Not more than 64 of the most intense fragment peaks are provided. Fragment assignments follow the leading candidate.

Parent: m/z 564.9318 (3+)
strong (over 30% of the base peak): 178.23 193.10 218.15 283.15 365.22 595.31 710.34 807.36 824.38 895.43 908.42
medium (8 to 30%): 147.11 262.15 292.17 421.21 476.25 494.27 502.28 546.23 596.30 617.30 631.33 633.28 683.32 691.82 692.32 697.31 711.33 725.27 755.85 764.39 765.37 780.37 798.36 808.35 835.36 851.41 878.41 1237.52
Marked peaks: 147.11 (y1+), 218.15 (y2+), 283.15 (a2+), 292.17 (internal YK), 365.22 (y3+), 476.25 (y4-H2O+), 494.27 (y4+), 595.31 (y5+), 683.32 (y12-NH3++), 691.82 (y12++), 692.32 (y6-H2O+), 697.31 (b5+), 710.34 (y6+), 780.37 (b6-H2O+), 798.36 (b6+), 807.36 (y7-NH3+), 824.38 (y7+), 851.41 (b7-H2O+), 878.41 (y8-NH3+), 895.43 (y8+), 1237.52 (y11-NH3+)
First choice: FYKEETANDTEFAK
Confidence: 99%
PTMs: none
Monoisotopic mass: 1691.7679 Da
Error: +3.4 ppm
Share of listed intensity explained: 64%
Cleavages seen: 10 of 13
Measured neutral mass: 1691.774 Da
Residues the ladder does not order: F1-Y2, K3-E5

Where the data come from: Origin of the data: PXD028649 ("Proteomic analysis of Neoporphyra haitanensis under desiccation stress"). The sample was taken from Pyropia haitanensis. The study asks how the intertidal red alga Neoporphyra haitanensis responds at the protein level to desiccation and rehydration cycling. Thalli were air-dried to set relative water contents and then rehydrated. These runs compare fully hydrated thalli with thalli dried to 5% relative water content, using label-free proteomics. The sample: material: thalli; treatment: hydrated (control). The proteins had been digested by trypsin. Instrument used: Orbitrap Fusion Lumos. Fragmentation used: HCD.